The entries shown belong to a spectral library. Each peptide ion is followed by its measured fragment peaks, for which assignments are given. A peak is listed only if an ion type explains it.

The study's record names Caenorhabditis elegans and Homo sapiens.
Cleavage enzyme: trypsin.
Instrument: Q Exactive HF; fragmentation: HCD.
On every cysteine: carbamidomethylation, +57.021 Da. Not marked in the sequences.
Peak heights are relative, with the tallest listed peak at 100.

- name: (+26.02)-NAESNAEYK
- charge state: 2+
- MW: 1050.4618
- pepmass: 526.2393
Mz 84.045 Int 15 [Imm-E-18]
Mz 84.081 Int 55 [Imm-K-17]
Mz 102.055 Int 27 [Imm-E]
Mz 113.071 Int 63 [a1]
Mz 129.103 Int 89 [y1-18]
Mz 130.087 Int 51 [y1-17]
Mz 136.076 Int 33 [Imm-Y]
Mz 141.066 Int 47 [b1]
Mz 147.113 Int 100 [y1]
Mz 184.108 Int 90 [a2]
Mz 212.103 Int 64 [b2]
Mz 310.177 Int 78 [y2]
Mz 324.117 Int 18 [b3-17]
Mz 402.160 Int 18 [internal AESN]
Mz 410.168 Int 14 [b4-18]
Mz 421.206 Int 17 [y3-18]
Mz 510.255 Int 17 [y4]
Mz 711.331 Int 54 [y6]
Mz 840.376 Int 26 [y7]
$$$$
How sure: probable, 85%

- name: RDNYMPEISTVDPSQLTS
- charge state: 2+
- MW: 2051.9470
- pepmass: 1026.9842
Mz 157.097 Int 5 [internal PS-28]
Mz 167.082 Int 6 [internal PS-18]
Mz 185.092 Int 14 [internal PS]
Mz 187.144 Int 7 [internal LT-28]
Mz 197.128 Int 7 [internal LT-18]
Mz 201.124 Int 7 [internal IS]
Mz 207.098 Int 9 [y2]
Mz 213.088 Int 5 [internal DP]
Mz 215.140 Int 14 [internal LT]
Mz 216.097 Int 7 [internal SQ]
Mz 227.102 Int 10 [internal PE]
Mz 242.150 Int 8 [internal QL]
Mz 295.140 Int 25 [internal PSQ-18]
Mz 313.151 Int 33 [internal PSQ]
Mz 340.188 Int 6 [internal PEI]
Mz 426.236 Int 16 [internal PSQL]
Mz 428.176 Int 14 [internal DPSQ]
Mz 521.250 Int 6 [a4]
Mz 527.282 Int 8 [internal PSQLT]
Mz 549.242 Int 10 [b4]
Mz 614.317 Int 6 [y6-18]
Mz 632.323 Int 18 [y6]
Mz 652.289 Int 30 [a5]
Mz 680.282 Int 57 [b5]
Mz 747.349 Int 7 [y7]
Mz 906.380 Int 40 [b7]
Mz 991.467 Int 8 [a8]
Mz 1019.465 Int 26 [b8]
Mz 1106.490 Int 12 [b9]
Mz 1179.545 Int 7 [a10]
Mz 1189.533 Int 9 [b10-18]
Mz 1207.534 Int 10 [b10]
Mz 1278.616 Int 25 [a11]
Mz 1306.604 Int 29 [b11]
Mz 1404.603 Int 11 [b12-17]
Mz 1421.636 Int 100 [b12]
Mz 1587.691 Int 6 [b14-18]
Mz 1605.734 Int 5 [b14]
$$$$
How sure: confident, 99%